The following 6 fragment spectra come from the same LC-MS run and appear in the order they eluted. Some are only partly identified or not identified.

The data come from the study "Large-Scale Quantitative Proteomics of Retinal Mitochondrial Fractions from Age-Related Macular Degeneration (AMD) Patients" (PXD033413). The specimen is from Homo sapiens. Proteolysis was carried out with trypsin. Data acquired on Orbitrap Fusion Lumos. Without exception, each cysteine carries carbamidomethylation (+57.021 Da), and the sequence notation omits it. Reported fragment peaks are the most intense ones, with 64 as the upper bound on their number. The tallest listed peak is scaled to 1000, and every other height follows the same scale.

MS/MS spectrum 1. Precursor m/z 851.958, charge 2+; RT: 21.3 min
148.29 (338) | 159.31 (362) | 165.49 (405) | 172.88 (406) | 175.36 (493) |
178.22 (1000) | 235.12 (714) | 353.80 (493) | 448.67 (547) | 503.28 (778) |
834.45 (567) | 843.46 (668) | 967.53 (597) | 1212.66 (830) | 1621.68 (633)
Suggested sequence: HPQKPAPHAVHPTGTK
Certainty: tentative, 60%
Also possible: something else [tentative, 40%]
Marked peaks:
148.29 (338) (n/a) | 159.31 (362) (n/a) | 165.49 (405) (n/a) | 172.88 (406) (n/a) | 175.36 (493) (n/a) |
178.22 (1000) (n/a) | 235.12 (714) (b2) | 353.80 (493) (n/a) | 448.67 (547) (n/a) | 503.28 (778) (y5) |
834.45 (567) (n/a) | 843.46 (668) (prec-NH3++) | 967.53 (597) (n/a) | 1212.66 (830) (y12) | 1621.68 (633) (n/a)

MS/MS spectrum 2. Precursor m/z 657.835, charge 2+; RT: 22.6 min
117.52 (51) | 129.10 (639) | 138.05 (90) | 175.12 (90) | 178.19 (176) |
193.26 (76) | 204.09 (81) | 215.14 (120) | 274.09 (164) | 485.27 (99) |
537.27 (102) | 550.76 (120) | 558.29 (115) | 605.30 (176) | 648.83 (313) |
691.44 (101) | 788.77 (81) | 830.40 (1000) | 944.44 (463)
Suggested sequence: ELKNPQETAER
Certainty: good, 90%
Theoretical neutral mass: 1313.6575 Da | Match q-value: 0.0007
Marked peaks:
117.52 (51) (n/a) | 129.10 (639) (n/a) | 138.05 (90) (n/a) | 175.12 (90) (y1) | 178.19 (176) (n/a) |
193.26 (76) (n/a) | 204.09 (81) (n/a) | 215.14 (120) (a2) | 274.09 (164) (n/a) | 485.27 (99) (b4) |
537.27 (102) (n/a) | 550.76 (120) (n/a) | 558.29 (115) (n/a) | 605.30 (176) (y5) | 648.83 (313) (prec-H2O++) |
691.44 (101) (n/a) | 788.77 (81) (n/a) | 830.40 (1000) (y7) | 944.44 (463) (y8)

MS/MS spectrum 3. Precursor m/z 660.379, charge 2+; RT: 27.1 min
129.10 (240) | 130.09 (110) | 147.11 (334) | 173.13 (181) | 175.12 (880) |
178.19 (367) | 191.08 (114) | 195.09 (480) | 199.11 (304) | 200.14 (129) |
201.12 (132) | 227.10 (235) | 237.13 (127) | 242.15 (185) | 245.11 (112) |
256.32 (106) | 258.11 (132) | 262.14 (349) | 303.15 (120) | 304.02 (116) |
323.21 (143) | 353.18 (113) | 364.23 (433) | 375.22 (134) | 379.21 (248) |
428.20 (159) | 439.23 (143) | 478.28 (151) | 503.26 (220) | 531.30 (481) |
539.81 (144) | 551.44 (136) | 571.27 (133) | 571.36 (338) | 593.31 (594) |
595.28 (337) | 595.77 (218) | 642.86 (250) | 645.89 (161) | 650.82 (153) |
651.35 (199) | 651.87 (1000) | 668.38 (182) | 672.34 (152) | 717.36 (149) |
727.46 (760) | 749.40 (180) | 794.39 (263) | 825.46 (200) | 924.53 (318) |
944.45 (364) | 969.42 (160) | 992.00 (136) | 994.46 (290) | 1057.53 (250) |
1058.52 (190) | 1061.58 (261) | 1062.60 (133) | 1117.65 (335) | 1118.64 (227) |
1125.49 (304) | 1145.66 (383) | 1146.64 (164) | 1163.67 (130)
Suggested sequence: LQHVDRPLSVR
Certainty: firm, 99%
Theoretical neutral mass: 1318.7470 Da | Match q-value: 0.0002
Marked peaks:
129.10 (240) (n/a) | 130.09 (110) (n/a) | 147.11 (334) (n/a) | 173.13 (181) (int. LS-CO) | 175.12 (880) (y1) |
178.19 (367) (n/a) | 191.08 (114) (n/a) | 195.09 (480) (n/a) | 199.11 (304) (n/a) | 200.14 (129) (n/a) |
201.12 (132) (int. LS) | 227.10 (235) (n/a) | 237.13 (127) (int. HV) | 242.15 (185) (b2) | 245.11 (112) (n/a) |
256.32 (106) (n/a) | 258.11 (132) (n/a) | 262.14 (349) (n/a) | 303.15 (120) (n/a) | 304.02 (116) (n/a) |
323.21 (143) (n/a) | 353.18 (113) (n/a) | 364.23 (433) (y6++) | 375.22 (134) (n/a) | 379.21 (248) (b3) |
428.20 (159) (n/a) | 439.23 (143) (n/a) | 478.28 (151) (b4) | 503.26 (220) (n/a) | 531.30 (481) (y9-NH3++) |
539.81 (144) (y9++) | 551.44 (136) (n/a) | 571.27 (133) (n/a) | 571.36 (338) (y5) | 593.31 (594) (b5) |
595.28 (337) (n/a) | 595.77 (218) (n/a) | 642.86 (250) (n/a) | 645.89 (161) (n/a) | 650.82 (153) (n/a) |
651.35 (199) (n/a) | 651.87 (1000) (prec-NH3++) | 668.38 (182) (n/a) | 672.34 (152) (n/a) | 717.36 (149) (n/a) |
727.46 (760) (y6) | 749.40 (180) (b6) | 794.39 (263) (n/a) | 825.46 (200) (y7-NH3) | 924.53 (318) (y8-NH3) |
944.45 (364) (n/a) | 969.42 (160) (n/a) | 992.00 (136) (n/a) | 994.46 (290) (n/a) | 1057.53 (250) (n/a) |
1058.52 (190) (n/a) | 1061.58 (261) (y9-NH3) | 1062.60 (133) (n/a) | 1117.65 (335) (a10) | 1118.64 (227) (n/a) |
1125.49 (304) (n/a) | 1145.66 (383) (b10) | 1146.64 (164) (n/a) | 1163.67 (130) (n/a)

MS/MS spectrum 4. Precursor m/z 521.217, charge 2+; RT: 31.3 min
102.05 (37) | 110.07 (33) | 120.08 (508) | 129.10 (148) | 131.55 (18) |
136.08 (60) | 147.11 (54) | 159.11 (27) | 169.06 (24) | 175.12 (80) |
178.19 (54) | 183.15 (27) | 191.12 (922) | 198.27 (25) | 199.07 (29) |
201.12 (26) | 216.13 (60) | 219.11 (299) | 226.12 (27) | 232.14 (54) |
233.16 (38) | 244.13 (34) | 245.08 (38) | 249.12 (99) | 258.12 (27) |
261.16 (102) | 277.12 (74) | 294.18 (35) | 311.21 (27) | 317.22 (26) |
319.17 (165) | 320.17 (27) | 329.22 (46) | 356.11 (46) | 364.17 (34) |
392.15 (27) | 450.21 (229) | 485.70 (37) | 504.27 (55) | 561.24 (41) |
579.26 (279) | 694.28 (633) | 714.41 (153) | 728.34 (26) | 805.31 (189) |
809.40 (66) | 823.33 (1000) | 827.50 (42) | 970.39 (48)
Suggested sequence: AFEDEMSGR
Certainty: firm, 99%
Theoretical neutral mass: 1040.4233 Da | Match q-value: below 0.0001
Marked peaks:
102.05 (37) (immonium E) | 110.07 (33) (n/a) | 120.08 (508) (immonium F) | 129.10 (148) (n/a) | 131.55 (18) (n/a) |
136.08 (60) (n/a) | 147.11 (54) (n/a) | 159.11 (27) (n/a) | 169.06 (24) (n/a) | 175.12 (80) (y1) |
178.19 (54) (n/a) | 183.15 (27) (n/a) | 191.12 (922) (a2) | 198.27 (25) (n/a) | 199.07 (29) (n/a) |
201.12 (26) (n/a) | 216.13 (60) (n/a) | 219.11 (299) (b2) | 226.12 (27) (n/a) | 232.14 (54) (y2) |
233.16 (38) (n/a) | 244.13 (34) (n/a) | 245.08 (38) (int. ED) | 249.12 (99) (int. FE-CO) | 258.12 (27) (n/a) |
261.16 (102) (n/a) | 277.12 (74) (int. FE) | 294.18 (35) (n/a) | 311.21 (27) (n/a) | 317.22 (26) (n/a) |
319.17 (165) (y3) | 320.17 (27) (n/a) | 329.22 (46) (n/a) | 356.11 (46) (n/a) | 364.17 (34) (n/a) |
392.15 (27) (int. FED) | 450.21 (229) (y4) | 485.70 (37) (y8++) | 504.27 (55) (n/a) | 561.24 (41) (y5-H2O) |
579.26 (279) (y5) | 694.28 (633) (y6) | 714.41 (153) (n/a) | 728.34 (26) (n/a) | 805.31 (189) (y7-H2O) |
809.40 (66) (n/a) | 823.33 (1000) (y7) | 827.50 (42) (n/a) | 970.39 (48) (y8)

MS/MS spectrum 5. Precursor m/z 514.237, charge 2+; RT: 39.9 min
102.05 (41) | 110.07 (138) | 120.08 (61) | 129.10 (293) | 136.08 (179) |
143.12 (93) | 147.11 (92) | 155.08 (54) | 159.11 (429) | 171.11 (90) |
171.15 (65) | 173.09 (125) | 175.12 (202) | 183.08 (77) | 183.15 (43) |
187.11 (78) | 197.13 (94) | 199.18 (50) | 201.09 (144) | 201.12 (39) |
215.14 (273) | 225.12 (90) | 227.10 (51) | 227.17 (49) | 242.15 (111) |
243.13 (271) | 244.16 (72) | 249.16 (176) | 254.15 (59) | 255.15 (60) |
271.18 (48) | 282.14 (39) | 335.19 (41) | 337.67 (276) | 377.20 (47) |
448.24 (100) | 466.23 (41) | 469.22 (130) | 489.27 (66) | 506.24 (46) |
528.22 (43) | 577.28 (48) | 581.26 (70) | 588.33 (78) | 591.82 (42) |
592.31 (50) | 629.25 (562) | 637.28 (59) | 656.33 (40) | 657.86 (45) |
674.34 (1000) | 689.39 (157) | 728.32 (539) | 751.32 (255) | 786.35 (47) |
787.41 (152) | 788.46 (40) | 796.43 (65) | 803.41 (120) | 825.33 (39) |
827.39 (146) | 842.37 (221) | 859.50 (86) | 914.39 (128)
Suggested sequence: IYNMEMAR
Certainty: good, 90%
Theoretical neutral mass: 1026.4627 Da | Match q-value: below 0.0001
Marked peaks:
102.05 (41) (immonium E) | 110.07 (138) (n/a) | 120.08 (61) (n/a) | 129.10 (293) (n/a) | 136.08 (179) (immonium Y) |
143.12 (93) (n/a) | 147.11 (92) (n/a) | 155.08 (54) (n/a) | 159.11 (429) (n/a) | 171.11 (90) (n/a) |
171.15 (65) (n/a) | 173.09 (125) (n/a) | 175.12 (202) (y1) | 183.08 (77) (n/a) | 183.15 (43) (n/a) |
187.11 (78) (n/a) | 197.13 (94) (n/a) | 199.18 (50) (n/a) | 201.09 (144) (n/a) | 201.12 (39) (n/a) |
215.14 (273) (n/a) | 225.12 (90) (n/a) | 227.10 (51) (n/a) | 227.17 (49) (n/a) | 242.15 (111) (n/a) |
243.13 (271) (n/a) | 244.16 (72) (n/a) | 249.16 (176) (a2) | 254.15 (59) (n/a) | 255.15 (60) (n/a) |
271.18 (48) (n/a) | 282.14 (39) (n/a) | 335.19 (41) (n/a) | 337.67 (276) (n/a) | 377.20 (47) (y3) |
448.24 (100) (n/a) | 466.23 (41) (n/a) | 469.22 (130) (n/a) | 489.27 (66) (n/a) | 506.24 (46) (y4) |
528.22 (43) (n/a) | 577.28 (48) (n/a) | 581.26 (70) (n/a) | 588.33 (78) (n/a) | 591.82 (42) (n/a) |
592.31 (50) (n/a) | 629.25 (562) (n/a) | 637.28 (59) (y5) | 656.33 (40) (n/a) | 657.86 (45) (n/a) |
674.34 (1000) (n/a) | 689.39 (157) (n/a) | 728.32 (539) (n/a) | 751.32 (255) (y6) | 786.35 (47) (n/a) |
787.41 (152) (n/a) | 788.46 (40) (n/a) | 796.43 (65) (n/a) | 803.41 (120) (n/a) | 825.33 (39) (n/a) |
827.39 (146) (n/a) | 842.37 (221) (n/a) | 859.50 (86) (n/a) | 914.39 (128) (y7)

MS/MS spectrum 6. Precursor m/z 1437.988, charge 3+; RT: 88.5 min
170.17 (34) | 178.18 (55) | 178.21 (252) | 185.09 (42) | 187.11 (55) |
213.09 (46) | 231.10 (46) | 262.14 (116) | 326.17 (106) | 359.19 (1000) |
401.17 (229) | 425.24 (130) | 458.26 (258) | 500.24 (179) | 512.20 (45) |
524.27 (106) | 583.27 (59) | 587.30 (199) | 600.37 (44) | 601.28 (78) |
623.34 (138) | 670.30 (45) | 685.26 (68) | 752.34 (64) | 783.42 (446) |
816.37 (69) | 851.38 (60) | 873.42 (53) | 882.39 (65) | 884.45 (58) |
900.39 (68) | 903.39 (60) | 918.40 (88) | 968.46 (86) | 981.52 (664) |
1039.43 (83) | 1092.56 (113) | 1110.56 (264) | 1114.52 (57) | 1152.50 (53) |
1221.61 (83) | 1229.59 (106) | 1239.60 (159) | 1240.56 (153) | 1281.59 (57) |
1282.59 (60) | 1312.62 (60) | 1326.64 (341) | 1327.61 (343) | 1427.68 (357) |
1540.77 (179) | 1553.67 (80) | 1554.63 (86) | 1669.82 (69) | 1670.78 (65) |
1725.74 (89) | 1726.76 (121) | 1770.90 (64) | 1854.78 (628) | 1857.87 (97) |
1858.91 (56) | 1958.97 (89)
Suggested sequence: DVEETELSAEHSPETAEPSTDVTSTELTSEEPTPVEVPDK
Certainty: firm, 99%
Theoretical neutral mass: 4310.9449 Da | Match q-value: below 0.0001
Marked peaks:
170.17 (34) (n/a) | 178.18 (55) (n/a) | 178.21 (252) (n/a) | 185.09 (42) (int. SP) | 187.11 (55) (a2) |
213.09 (46) (int. PD) | 231.10 (46) (int. ET) | 262.14 (116) (y2) | 326.17 (106) (int. PVE) | 359.19 (1000) (y3) |
401.17 (229) (int. PSTD) | 425.24 (130) (int. PVEV) | 458.26 (258) (y4) | 500.24 (179) (int. PSTDV) | 512.20 (45) (n/a) |
524.27 (106) (int. PTPVE) | 583.27 (59) (n/a) | 587.30 (199) (y5) | 600.37 (44) (n/a) | 601.28 (78) (int. PSTDVT) |
623.34 (138) (int. PTPVEV) | 670.30 (45) (n/a) | 685.26 (68) (b6-H2O) | 752.34 (64) (n/a) | 783.42 (446) (y7) |
816.37 (69) (b7) | 851.38 (60) (n/a) | 873.42 (53) (n/a) | 882.39 (65) (n/a) | 884.45 (58) (n/a) |
900.39 (68) (n/a) | 903.39 (60) (b8) | 918.40 (88) (n/a) | 968.46 (86) (n/a) | 981.52 (664) (y9) |
1039.43 (83) (n/a) | 1092.56 (113) (y10-H2O) | 1110.56 (264) (y10) | 1114.52 (57) (n/a) | 1152.50 (53) (n/a) |
1221.61 (83) (y11-H2O) | 1229.59 (106) (y23++) | 1239.60 (159) (y11) | 1240.56 (153) (n/a) | 1281.59 (57) (n/a) |
1282.59 (60) (n/a) | 1312.62 (60) (n/a) | 1326.64 (341) (y12) | 1327.61 (343) (n/a) | 1427.68 (357) (y13) |
1540.77 (179) (y14) | 1553.67 (80) (b14) | 1554.63 (86) (n/a) | 1669.82 (69) (y15) | 1670.78 (65) (n/a) |
1725.74 (89) (b16) | 1726.76 (121) (b16 M+1) | 1770.90 (64) (n/a) | 1854.78 (628) (b17) | 1857.87 (97) (y17) |
1858.91 (56) (n/a) | 1958.97 (89) (n/a)